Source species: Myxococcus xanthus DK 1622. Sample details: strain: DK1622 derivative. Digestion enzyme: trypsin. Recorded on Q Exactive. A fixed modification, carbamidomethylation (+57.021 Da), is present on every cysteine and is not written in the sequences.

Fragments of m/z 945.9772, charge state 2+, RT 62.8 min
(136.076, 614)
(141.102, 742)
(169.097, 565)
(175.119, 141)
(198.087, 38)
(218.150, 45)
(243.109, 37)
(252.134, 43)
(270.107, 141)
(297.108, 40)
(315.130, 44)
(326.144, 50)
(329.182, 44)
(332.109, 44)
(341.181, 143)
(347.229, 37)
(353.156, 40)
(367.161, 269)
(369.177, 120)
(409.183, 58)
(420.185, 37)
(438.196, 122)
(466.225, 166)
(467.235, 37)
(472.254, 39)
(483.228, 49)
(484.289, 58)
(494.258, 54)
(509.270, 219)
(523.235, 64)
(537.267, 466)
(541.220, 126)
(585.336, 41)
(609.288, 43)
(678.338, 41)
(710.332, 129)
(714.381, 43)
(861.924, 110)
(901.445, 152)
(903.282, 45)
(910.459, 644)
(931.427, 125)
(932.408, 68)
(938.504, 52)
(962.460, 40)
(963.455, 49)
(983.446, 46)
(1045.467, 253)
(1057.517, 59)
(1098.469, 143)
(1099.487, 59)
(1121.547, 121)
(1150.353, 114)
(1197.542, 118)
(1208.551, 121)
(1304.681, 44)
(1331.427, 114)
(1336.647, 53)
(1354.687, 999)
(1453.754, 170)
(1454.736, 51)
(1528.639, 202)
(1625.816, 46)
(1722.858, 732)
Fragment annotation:
mz,ion
347.229,y3 +LSK
484.289,y4 +H
585.336,y5 +T
714.381,y6 +E
1057.517,y9 +DEV
1354.687,y12 +PSL
1453.754,y13 +V
1625.816,y15 +GD
1722.858,y16 +P
861.924,y16(2+)
910.459,y17(2+) +P
169.097,b2 +AP
438.196,b5 +PGD
537.267,b6 +V
901.445,y17-H2O(2+)
420.185,b5-H2O
141.102,a2
509.270,a6
252.134,int PPG
270.107,int PGD
367.161,int PPGD
369.177,int PGDV
Plausible peptides:
* APPGDVPSLDEVETHLSK (prob. 99%)
Modified residues: none
Monoisotopic mass: 1889.9371 Da
Precursor error: +1.5 ppm
Explained intensity: 60%
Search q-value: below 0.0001
From protein: Aminotransferase, class V (MXAN_0256, Q1DFN6)
Location: 108-125
Protein's organism: Myxococcus xanthus
Observed mass: 1889.940 Da